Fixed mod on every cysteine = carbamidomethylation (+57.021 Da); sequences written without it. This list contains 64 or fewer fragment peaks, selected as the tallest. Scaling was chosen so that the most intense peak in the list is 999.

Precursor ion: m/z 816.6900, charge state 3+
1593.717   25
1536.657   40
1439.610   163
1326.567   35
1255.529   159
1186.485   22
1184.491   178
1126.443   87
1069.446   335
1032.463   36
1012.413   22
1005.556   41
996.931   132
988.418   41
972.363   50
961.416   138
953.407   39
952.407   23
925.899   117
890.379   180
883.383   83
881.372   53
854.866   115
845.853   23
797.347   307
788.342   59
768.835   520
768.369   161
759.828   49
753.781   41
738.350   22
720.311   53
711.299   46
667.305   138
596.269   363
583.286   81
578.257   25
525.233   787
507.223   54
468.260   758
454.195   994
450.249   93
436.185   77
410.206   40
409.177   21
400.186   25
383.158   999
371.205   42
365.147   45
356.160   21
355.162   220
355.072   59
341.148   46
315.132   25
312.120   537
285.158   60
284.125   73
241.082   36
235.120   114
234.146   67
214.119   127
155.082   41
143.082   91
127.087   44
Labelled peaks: y2 +SK = 234.146; y3 +H = 371.205; y4 +P = 468.260; y5 +D = 583.286; y7 +GQ = 768.369; y8 +D = 883.383; y9 +E = 1012.413; y10 +G = 1069.446; y11 +D = 1184.491; y12 +A = 1255.529; y13 +A = 1326.567; y20²⁺ = 953.407; y4-H2O = 450.249; b3-H2O = 312.120; b4-H2O = 383.158; b5-H2O = 454.195; b6-H2O = 525.233; b7-H2O = 596.269; b8-H2O = 667.305; b9-H2O = 738.350; int. GP-CO = 127.087; int. AA = 143.082; int. GP = 155.082; int. AAA = 214.119; int. PH = 235.120; int. AAAA = 285.158; int. AADG = 315.132; int. QDP = 341.148; int. PAAD = 355.162
Proposed peptide: Q[Deamidated]AEAAAAAADGPPAADGEDGQDPHSK
P(correct): 70%
Precursor neutral mass: 2447.048 Da

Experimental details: Organism of origin: Homo sapiens. Digestion was done with trypsin. Fragmentation = HCD.